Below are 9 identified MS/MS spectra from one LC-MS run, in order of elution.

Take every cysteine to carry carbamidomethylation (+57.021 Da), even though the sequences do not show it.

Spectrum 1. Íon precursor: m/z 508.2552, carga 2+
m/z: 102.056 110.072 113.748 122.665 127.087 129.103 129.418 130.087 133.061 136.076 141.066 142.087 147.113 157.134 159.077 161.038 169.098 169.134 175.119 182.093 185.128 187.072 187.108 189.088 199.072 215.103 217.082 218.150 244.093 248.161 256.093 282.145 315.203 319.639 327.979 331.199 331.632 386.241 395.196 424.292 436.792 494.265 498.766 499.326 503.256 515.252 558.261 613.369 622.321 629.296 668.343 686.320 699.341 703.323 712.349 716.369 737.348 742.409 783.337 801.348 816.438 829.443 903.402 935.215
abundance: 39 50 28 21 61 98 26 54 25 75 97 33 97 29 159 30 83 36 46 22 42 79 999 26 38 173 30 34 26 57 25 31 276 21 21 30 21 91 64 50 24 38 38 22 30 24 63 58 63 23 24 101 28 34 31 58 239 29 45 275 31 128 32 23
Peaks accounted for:
mz,ion
102.056,imm(E)
129.103,y1-H2O+
130.087,y1-NH3+
147.113,y1+
159.077,a2+
187.072,b2+
218.150,y2+
256.093,b3-H2O+
315.203,y3+
386.241,y4+
499.326,y5+
613.369,y6+
742.409,y7+
829.443,y8+
Peptide: GESENLAPAK - secure, 99%
Modified residues: none
Apparently also in the isolation window: DVDGAYM[Oxidation]TK, charge 2, m/z 508.22; its peaks: b2+ 215.103, y2+ 248.161, y3+ 395.196, y4+ 558.261, y5+ 629.296, y6+ 686.320, y7+ 801.348

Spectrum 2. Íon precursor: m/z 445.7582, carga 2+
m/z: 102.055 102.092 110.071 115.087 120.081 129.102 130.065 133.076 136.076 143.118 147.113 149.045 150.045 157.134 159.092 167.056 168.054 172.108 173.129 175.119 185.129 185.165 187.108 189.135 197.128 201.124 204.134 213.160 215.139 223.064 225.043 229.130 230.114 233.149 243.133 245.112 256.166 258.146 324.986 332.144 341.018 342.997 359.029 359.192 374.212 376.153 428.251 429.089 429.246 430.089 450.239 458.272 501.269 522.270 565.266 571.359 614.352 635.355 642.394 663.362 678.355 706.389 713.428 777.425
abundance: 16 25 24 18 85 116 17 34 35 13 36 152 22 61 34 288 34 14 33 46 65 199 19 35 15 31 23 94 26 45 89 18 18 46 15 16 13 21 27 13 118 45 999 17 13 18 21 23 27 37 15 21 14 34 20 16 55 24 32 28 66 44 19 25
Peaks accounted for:
mz,ion
129.102,y1-H2O+
147.113,y1+
185.165,a2+
187.108,y2-NH3+
204.134,y2+
213.160,b2+
450.239,y4+
501.269,y5-CH4SO+
565.266,y5+
614.352,y6-CH4SO+
678.355,y6+
777.425,y7+
Peptide: LVLDM[Oxidation]VGK - probable, 90%
Modified residues: oxidation on M5

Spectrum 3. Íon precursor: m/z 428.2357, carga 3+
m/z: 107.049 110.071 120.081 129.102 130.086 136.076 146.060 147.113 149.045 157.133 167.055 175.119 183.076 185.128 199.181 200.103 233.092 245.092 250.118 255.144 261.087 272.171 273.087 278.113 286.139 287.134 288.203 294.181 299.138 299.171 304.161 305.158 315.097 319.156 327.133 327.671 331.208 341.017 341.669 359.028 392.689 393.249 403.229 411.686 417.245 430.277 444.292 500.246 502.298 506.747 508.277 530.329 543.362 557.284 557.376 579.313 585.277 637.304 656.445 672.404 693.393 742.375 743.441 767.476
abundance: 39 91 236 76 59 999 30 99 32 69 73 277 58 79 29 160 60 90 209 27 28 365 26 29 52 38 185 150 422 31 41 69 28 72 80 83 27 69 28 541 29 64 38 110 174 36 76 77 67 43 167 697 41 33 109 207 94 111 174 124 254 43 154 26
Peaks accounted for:
mz,ion
110.071,imm(H)
129.102,a2+
136.076,imm(Y)
175.119,y1+
288.203,y2+
341.669,b7++
403.229,y3+
502.298,y4+
557.284,a6+
585.277,b6+
Peptide: GVHAGYPVVDIR - secure, 99%
Modified residues: none

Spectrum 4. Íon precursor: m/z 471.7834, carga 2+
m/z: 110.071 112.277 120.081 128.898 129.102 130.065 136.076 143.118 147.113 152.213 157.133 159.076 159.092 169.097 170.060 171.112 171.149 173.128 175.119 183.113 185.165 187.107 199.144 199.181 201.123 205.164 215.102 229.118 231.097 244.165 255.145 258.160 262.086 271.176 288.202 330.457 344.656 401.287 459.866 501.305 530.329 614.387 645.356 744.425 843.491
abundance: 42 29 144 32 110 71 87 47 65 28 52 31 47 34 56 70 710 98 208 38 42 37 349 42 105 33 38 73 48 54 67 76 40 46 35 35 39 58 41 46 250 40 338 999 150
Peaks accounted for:
mz,ion
171.149,a2+
175.119,y1+
187.107,int VD-CO
199.144,b2+
215.102,int VD
271.176,y2-NH3+
288.202,y2+
401.287,y3+
530.329,y4+
645.356,y5+
744.425,y6+
843.491,y7+
Peptide: VVVDELIR - secure, 99%
Modified residues: none

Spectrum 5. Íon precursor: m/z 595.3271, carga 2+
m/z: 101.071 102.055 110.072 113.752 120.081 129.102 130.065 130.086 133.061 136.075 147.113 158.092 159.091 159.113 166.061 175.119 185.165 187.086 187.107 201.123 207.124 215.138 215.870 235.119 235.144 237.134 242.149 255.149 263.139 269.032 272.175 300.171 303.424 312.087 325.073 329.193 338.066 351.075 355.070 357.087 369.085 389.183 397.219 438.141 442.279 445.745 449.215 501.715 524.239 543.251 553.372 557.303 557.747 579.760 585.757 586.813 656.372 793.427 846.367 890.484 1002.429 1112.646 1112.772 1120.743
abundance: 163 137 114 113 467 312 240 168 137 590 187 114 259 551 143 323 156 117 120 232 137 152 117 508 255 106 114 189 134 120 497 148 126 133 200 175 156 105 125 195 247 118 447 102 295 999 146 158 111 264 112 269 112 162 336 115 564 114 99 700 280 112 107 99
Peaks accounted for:
mz,ion
110.072,imm(H)
158.092,y1-NH3+
159.091,imm(W)
175.119,y1+
272.175,a2+
300.171,b2+
329.193,y3+
397.219,b3+
442.279,y4+
445.745,y8++
449.215,int PHVD
557.303,y5+
586.813,precursor-NH3++
656.372,y6+
793.427,y7+
890.484,y8+
Peptide: WLPHVDIPGR - secure, 99%
Modified residues: none

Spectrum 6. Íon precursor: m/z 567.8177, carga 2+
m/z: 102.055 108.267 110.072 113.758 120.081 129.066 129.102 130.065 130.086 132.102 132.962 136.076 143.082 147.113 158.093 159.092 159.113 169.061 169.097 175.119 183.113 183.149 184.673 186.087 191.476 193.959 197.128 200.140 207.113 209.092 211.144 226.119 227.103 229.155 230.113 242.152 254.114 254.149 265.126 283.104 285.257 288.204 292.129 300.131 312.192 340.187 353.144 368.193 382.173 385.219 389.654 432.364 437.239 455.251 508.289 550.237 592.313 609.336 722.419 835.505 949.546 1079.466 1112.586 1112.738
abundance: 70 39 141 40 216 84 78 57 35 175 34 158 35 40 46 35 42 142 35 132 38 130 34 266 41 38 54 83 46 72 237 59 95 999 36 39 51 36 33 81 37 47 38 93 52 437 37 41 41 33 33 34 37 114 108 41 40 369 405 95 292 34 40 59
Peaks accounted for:
mz,ion
136.076,imm(Y)
158.093,a2+
169.061,b2-NH3+
175.119,y1+
186.087,b2+
283.104,b3-NH3+
288.204,y2+
300.131,b3+
508.289,y4+
592.313,y5-NH3+
609.336,y5+
722.419,y6+
835.505,y7+
949.546,y8+
Peptide: GQNLLTGYIR - secure, 99%
Modified residues: none

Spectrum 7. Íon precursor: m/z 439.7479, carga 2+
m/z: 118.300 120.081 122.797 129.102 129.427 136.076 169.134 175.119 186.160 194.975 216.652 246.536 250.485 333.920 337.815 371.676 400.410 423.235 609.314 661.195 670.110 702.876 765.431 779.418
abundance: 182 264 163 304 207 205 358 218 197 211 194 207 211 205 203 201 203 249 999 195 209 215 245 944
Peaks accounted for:
mz,ion
120.081,imm(F)
129.102,a2+
175.119,y1+
423.235,y3+
609.314,y4+
779.418,y6+
Peptide: VGLWTFR - probable, 90%
Modified residues: none

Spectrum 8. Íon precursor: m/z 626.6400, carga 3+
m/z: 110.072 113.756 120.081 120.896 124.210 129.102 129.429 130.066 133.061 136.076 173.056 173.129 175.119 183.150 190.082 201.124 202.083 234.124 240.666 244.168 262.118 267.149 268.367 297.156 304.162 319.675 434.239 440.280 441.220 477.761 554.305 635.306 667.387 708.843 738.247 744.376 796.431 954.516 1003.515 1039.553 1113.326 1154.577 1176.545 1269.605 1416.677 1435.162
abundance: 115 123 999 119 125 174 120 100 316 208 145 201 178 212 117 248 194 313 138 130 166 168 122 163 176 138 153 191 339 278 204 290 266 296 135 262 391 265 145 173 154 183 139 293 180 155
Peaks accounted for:
mz,ion
110.072,imm(H)
120.081,imm(F)
173.056,int DG
173.129,a2+
175.119,y1+
201.124,b2+
202.083,int SN
234.124,int NF-CO
262.118,int NF
297.156,b3-H2O+
304.162,y2+
441.220,y3+
554.305,y4+
635.306,y11++
667.387,y5+
708.843,y12++
796.431,y6+
1039.553,y9+
1154.577,y10+
1269.605,y11+
1416.677,y12+
Peptide: LSNFFDDGSVELLHER - secure, 99%
Modified residues: none

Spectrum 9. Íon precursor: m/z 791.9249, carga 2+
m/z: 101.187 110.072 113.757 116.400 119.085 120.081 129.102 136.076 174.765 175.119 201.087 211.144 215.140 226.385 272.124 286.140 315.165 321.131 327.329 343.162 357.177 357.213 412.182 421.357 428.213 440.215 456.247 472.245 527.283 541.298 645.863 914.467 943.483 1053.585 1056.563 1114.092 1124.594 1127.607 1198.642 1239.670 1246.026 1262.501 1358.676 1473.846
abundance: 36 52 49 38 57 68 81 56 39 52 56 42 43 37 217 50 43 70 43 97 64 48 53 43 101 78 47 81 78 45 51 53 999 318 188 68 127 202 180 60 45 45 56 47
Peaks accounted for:
mz,ion
129.102,a2+
175.119,y1+
201.087,int EA
211.144,int LP
272.124,b3+
286.140,int GDI
357.177,int GDIA
456.247,b5+
472.245,y9++
527.283,b6+
943.483,y9+
1056.563,y10+
1127.607,y11+
1198.642,y12+
Peptide: VGDIAALPEAIEAASR - probable, 90%
Modified residues: none

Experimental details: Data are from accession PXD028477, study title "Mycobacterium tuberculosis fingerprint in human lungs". Species listed for the study: Homo sapiens and Mycobacterium tuberculosis H37Rv. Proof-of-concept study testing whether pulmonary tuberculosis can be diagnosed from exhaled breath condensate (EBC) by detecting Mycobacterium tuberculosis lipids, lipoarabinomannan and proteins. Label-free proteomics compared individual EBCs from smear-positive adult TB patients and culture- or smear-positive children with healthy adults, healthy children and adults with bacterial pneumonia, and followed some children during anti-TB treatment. Experimental condition: material: exhaled breath condensate; extract: total protein, trypsin digest. The enzyme used for digestion was trypsin. The peptides were measured on Q Exactive HF-X.